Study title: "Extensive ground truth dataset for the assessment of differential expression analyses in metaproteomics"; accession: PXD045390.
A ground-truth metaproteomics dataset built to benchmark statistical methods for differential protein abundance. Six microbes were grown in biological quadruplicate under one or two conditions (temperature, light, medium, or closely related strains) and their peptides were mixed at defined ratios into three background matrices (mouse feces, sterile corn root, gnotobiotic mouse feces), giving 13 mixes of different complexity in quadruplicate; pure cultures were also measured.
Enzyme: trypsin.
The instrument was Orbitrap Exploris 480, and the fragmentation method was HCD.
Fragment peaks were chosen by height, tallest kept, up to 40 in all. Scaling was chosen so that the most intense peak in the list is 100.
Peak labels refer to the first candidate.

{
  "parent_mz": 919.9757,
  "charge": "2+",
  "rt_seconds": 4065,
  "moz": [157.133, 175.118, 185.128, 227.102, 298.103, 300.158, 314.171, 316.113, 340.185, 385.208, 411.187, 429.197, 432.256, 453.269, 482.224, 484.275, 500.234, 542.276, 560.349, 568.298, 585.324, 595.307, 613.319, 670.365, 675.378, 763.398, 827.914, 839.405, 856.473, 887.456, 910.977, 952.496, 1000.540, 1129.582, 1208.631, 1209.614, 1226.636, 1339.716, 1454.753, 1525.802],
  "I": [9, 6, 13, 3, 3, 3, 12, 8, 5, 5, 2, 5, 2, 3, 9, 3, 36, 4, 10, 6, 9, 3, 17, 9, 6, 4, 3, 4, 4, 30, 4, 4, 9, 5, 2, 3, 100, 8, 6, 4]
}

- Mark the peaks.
  157.133	a2
175.118	y1
185.128	b2
227.102	internal-PE
298.103	internal-EAD-H2O
300.158	internal-ADL
314.171	b3
316.113	internal-EAD
340.185	internal-LPE
385.208	b4
429.197	internal-LEAD
432.256	y3
453.269	internal-LPEL
482.224	b5-H2O
500.234	b5
560.349	y4
585.324	a6
595.307	b6-H2O
613.319	b6
670.365	y11 2+
675.378	y5
763.398	y13 2+
827.914	y14 2+
839.405	b8
887.456	y7
910.977	p-H2O 2+
952.496	b9
1000.540	y8
1129.582	y9
1208.631	y10-H2O
1209.614	y10-NH3
1226.636	y10
1339.716	y11
1454.753	y12

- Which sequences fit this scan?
  ALEADLPELPDDKKER
Match confidence: near certain

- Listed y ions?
  y1, y3, y4, y5, y7, y8, y9, y10, y11, y12, y13 and y14.

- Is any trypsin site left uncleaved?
  Count: 2. Location: after K13 and K14.